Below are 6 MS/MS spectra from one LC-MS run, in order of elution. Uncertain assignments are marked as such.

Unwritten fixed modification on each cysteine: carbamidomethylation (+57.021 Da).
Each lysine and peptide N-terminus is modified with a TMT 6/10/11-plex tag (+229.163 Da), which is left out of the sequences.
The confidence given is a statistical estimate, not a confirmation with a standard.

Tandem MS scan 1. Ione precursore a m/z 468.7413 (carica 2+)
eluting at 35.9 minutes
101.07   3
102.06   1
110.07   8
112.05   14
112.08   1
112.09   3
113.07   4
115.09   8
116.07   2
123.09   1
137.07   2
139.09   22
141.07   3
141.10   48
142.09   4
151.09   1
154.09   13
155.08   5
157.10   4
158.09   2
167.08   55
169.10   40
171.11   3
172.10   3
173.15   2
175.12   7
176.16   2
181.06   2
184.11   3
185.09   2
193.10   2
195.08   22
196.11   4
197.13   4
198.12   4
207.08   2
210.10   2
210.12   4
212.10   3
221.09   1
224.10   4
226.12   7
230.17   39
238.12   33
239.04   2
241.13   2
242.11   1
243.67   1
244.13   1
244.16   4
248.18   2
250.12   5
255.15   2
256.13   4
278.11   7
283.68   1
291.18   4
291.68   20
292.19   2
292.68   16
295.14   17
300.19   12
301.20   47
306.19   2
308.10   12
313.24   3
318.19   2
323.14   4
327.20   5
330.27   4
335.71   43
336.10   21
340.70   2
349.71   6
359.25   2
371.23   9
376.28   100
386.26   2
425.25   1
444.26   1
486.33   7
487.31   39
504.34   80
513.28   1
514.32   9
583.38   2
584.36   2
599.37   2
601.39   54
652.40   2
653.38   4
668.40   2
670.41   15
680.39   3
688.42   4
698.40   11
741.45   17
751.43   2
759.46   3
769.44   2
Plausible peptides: unknown

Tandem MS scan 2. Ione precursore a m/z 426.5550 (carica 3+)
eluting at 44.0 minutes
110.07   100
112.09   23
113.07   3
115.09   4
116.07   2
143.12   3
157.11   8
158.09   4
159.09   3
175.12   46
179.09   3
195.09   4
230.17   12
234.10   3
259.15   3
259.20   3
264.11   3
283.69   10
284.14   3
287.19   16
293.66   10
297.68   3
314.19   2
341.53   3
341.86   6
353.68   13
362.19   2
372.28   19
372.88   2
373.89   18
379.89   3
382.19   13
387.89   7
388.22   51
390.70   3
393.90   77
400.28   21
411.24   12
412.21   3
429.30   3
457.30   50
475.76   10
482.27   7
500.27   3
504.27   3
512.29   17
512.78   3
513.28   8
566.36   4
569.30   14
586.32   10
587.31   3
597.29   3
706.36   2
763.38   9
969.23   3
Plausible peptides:
* GLGHS(+79.97)WRR (probable)
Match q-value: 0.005
Order taken from the database: W6-R7
Annotation: 110.07 [immonium H], 112.09 [immonium R-NH3], 157.11 [y1-H2O], 158.09 [y1-NH3], 159.09 [immonium W], 175.12 [y1], 195.09 [internal-GH], 230.17 [intact tag], 259.15 [y3 2+], 259.20 [a1], 287.19 [b1], 293.66 [y4-H3PO4 2+], 297.68 [b4 2+], 314.19 [y2-NH3], 362.19 [y5-H3PO4 2+], 372.28 [a2], 390.70 [y6-H3PO4 2+], 393.90 [precursor-H3PO4 3+], 400.28 [b2], 429.30 [a3], 457.30 [b3], 500.27 [y3-NH3], 586.32 [y4-H3PO4]

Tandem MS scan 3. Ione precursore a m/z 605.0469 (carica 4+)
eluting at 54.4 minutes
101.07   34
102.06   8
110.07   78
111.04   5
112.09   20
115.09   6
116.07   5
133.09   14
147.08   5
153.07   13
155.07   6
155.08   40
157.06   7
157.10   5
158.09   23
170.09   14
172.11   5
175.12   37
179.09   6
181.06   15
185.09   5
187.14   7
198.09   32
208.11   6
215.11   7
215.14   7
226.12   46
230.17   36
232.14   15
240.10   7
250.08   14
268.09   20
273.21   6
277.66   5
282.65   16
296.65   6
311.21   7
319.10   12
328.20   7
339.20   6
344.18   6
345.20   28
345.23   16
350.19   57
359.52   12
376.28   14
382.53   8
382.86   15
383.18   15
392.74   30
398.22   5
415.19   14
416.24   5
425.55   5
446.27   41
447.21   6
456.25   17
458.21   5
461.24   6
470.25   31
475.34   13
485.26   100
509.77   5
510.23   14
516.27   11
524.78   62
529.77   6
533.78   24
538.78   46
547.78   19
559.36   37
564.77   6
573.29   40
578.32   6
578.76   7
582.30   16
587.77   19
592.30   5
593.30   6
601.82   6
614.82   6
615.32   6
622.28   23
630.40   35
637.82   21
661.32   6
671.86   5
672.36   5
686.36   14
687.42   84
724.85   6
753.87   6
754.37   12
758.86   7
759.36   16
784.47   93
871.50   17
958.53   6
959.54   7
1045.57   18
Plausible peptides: unassigned

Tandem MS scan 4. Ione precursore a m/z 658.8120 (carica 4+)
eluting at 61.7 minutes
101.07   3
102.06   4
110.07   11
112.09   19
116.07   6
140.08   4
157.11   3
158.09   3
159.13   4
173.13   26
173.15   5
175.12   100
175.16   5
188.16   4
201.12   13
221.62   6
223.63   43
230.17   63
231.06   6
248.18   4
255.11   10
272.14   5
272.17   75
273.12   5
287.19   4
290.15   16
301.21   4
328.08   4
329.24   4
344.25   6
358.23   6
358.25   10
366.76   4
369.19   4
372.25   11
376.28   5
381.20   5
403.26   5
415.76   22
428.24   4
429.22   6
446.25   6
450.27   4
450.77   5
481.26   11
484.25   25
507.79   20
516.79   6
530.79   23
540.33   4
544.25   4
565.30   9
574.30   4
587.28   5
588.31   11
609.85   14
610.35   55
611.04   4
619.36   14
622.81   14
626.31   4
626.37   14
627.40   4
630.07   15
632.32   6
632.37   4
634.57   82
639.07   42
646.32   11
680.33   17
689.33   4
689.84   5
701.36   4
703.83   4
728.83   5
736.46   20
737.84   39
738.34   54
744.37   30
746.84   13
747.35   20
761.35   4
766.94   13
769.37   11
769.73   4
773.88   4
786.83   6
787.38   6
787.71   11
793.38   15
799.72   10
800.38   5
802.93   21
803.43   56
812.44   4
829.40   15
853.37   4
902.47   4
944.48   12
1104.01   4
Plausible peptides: no confident match

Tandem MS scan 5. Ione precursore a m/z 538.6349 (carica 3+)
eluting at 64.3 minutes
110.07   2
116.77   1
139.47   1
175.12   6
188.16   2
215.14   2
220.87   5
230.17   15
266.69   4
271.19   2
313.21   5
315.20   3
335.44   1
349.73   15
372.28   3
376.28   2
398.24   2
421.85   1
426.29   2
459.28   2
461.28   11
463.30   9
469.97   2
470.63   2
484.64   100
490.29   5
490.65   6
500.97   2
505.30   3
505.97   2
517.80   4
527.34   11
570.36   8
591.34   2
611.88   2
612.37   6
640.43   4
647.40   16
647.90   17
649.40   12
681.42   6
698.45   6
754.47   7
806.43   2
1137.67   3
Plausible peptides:
* M(+15.99)LTINPS(+79.97)KR (probable)
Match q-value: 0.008
Order taken from the database: M1-L2, I4-S7
Annotation: 175.12 [y1], 230.17 [intact tag], 266.69 [y2 2+], 349.73 [y4-H3PO4 2+], 426.29 [b2-CH4SO], 463.30 [y6-H3PO4 2+], 490.29 [b2], 505.97 [precursor-H3PO4 3+], 527.34 [b3-CH4SO], 570.36 [y8-H3PO4 2+], 591.34 [b3], 640.43 [b4-CH4SO], 698.45 [y4-H3PO4], 754.47 [b5-CH4SO]

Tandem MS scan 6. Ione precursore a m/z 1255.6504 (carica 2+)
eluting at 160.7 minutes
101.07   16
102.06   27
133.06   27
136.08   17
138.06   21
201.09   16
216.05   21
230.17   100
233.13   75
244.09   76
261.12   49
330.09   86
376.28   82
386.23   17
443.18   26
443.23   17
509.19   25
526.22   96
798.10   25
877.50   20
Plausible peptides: unidentified

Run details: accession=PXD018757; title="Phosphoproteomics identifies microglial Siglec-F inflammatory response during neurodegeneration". The sample material stems from Mus musculus. The sample: method: TMT labelled, phosphopeptide enrichment, LC-MS/MS. Digest: trypsin. Frag. method: HCD.